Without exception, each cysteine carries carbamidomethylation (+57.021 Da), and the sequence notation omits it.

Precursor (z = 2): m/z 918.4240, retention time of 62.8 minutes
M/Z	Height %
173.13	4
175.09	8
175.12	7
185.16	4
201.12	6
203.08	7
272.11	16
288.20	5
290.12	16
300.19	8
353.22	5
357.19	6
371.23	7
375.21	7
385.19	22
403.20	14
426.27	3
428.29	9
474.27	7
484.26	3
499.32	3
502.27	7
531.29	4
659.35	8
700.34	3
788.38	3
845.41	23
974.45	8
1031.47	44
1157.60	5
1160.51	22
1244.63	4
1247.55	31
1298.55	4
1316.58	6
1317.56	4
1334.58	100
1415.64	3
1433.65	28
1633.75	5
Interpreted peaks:
ion	m/z
y1 +R	175.12
y2 +I	288.20
y4 +NE	531.29
y5 +Q	659.35
y7 +GE	845.41
y8 +E	974.45
y9 +G	1031.47
y10 +E	1160.51
y11 +S	1247.55
y12 +S	1334.58
y13 +V	1433.65
y15 +SL	1633.75
b2 +AM	203.08
b3 +S	290.12
b4 +L	403.20
b5 +V	502.27
y12-18	1316.58
y12-17	1317.56
y13-18	1415.64
b3-18	272.11
b4-18	385.19
b5-18	484.26
a2	175.09
a4	375.21
a5	474.27
int(SL-28)	173.13
int(SL)	201.12
int(SLV)	300.19
Best candidate: AMSLVSSEGEGEQNEIR
How sure: firm, 99%
Mass error: -1.8 ppm
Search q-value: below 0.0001

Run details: Organism(s): Cricetulus griseus. The study asks how lowering culture temperature changes the proteome of a monoclonal antibody-producing CHO-K1 cell line. Shake-flask cultures were grown at 37 °C, and after 48 h some flasks were shifted to 31 °C while the others stayed at 37 °C. Cells were sampled for label-free LC-MS/MS proteomics. Recorded for this sample: strain: CHO-K1 (monoclonal antibody producing); material: cells; medium: SFM-II; treatment: 37 °C (no shift). Proteolysis: trypsin. The measurements used Orbitrap Eclipse as the mass spectrometer and HCD for fragmentation.